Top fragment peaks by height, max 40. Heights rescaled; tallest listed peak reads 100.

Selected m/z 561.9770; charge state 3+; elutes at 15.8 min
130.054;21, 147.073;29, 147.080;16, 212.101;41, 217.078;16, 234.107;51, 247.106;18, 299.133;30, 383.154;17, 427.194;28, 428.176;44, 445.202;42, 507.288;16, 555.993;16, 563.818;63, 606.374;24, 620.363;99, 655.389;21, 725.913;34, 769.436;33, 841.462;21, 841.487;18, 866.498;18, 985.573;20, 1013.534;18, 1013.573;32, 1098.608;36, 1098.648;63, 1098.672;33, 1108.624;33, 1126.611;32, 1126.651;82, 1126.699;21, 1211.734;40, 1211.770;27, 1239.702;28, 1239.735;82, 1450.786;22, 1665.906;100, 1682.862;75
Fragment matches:
y1 +Q: 147.073
y2 +S: 234.107
y4 +PN: 445.202
b5: 655.389
b6 +W: 841.462
b8 +TA: 1013.534
b8(2+): 507.288
b9 +I: 1126.651
b9(2+): 563.818
b10 +I: 1239.735
b10(2+): 620.363
b12 +PN: 1450.786
b12(2+): 725.913
b13(2+) +S: 769.436
y1-NH3: 130.054
y2-NH3: 217.078
y4-H2O: 427.194
y4-NH3: 428.176
b9-H2O: 1108.624
a9: 1098.648
a10: 1211.734
precursor-H2O(3+): 555.993
internal PN: 212.101
internal PNS: 299.133
Rank 1: IRKQEWTAIIPNSQ (0.99)
PTMs: none | Calculated mass: 1682.9104 Da | Precursor mass error: -0.7 ppm | Bonds covered: 7 of 13 | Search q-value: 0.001 | Source protein: T-cell immunomodulatory protein (ITFG1, Q8TB96) | Location: 528-541 | Protein's organism: Homo sapiens | Neutral mass: 1682.909 Da | Residues whose order the peaks leave open: I1-E5, T7-A8, P11-N12

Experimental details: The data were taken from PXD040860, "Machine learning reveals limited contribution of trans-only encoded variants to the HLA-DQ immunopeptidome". Derived from Homo sapiens. Sample details: run type: fraction series; strain: IHW09060; material: HLA-homozygous B lymphoblastoid cells; medium: RPMI with 15% fetal bovine serum and sodium pyruvate; extract: HLA-DQ-bound peptides (SPVL3 antibody affinity eluate); fraction: RP-HPLC fraction 21. The peptides were measured without protease digestion. MS/MS acquired on TripleTOF 5600.